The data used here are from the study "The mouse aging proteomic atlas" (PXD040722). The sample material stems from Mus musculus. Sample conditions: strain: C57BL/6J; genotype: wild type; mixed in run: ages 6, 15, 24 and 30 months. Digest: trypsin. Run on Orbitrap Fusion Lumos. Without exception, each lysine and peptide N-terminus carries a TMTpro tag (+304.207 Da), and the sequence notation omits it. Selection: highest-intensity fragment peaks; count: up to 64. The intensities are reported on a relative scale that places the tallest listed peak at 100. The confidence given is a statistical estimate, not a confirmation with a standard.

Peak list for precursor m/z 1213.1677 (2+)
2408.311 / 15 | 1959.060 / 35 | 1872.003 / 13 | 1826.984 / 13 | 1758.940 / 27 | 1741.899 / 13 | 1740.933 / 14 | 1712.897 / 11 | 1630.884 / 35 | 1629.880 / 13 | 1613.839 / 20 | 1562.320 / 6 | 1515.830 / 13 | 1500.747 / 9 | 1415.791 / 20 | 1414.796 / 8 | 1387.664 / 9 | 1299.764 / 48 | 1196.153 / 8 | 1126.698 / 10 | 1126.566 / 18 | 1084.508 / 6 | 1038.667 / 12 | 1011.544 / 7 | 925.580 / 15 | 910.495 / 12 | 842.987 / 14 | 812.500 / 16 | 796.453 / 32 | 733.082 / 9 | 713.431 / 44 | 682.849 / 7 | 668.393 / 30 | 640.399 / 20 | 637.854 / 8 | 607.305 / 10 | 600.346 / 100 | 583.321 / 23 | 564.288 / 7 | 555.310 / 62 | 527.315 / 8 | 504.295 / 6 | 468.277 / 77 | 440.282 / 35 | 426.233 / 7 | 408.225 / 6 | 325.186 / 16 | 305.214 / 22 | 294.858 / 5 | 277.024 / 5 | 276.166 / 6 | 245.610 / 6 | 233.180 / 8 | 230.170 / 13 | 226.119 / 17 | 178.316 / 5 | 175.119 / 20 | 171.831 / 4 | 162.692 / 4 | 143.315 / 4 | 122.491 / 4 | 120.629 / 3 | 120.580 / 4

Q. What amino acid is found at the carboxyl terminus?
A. R = arginine.

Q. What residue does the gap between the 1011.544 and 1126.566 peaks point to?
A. A difference of 115.022 is observed; it matches aspartate (D), residue mass 115.027.

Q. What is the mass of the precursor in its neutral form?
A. Mass (neutral) 2424.321 Da, computed as (m/z − 1.00728) × 2.

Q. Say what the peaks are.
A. y1+ at 175.12 | y2+ at 276.17 | y5+ at 600.35 | y6+ at 713.43 | y7+ at 812.50 | y8+ at 925.58 | y9+ at 1038.67 | y12+ at 1299.76 | y13+ at 1414.80 | y14+ at 1515.83 | y15+ at 1629.88 | b1+ at 468.28 | b2+ at 555.31 | b3+ at 668.39 | b4+ at 796.45 | b5+ at 910.50 | b6+ at 1011.54 | b7+ at 1126.57 | b10+ at 1387.66 | b11+ at 1500.75 | b12+ at 1613.84 | b13+ at 1712.90 | y5-NH3+ at 583.32 | a1+ at 440.28 | a2+ at 527.32 | a3+ at 640.40 | int PQ at 226.12 | int PQV at 325.19 | int PQVT at 426.23 | intact tag at 305.21

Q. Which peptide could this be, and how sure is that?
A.
* YSIQNTDSSSLLVIPQVTR	99%

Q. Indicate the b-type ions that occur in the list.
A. b1, b2, b3, b4, b5, b6, b7, b10, b11, b12 and b13.

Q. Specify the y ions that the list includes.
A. y1, y2, y5, y6, y7, y8, y9, y12, y13, y14 and y15.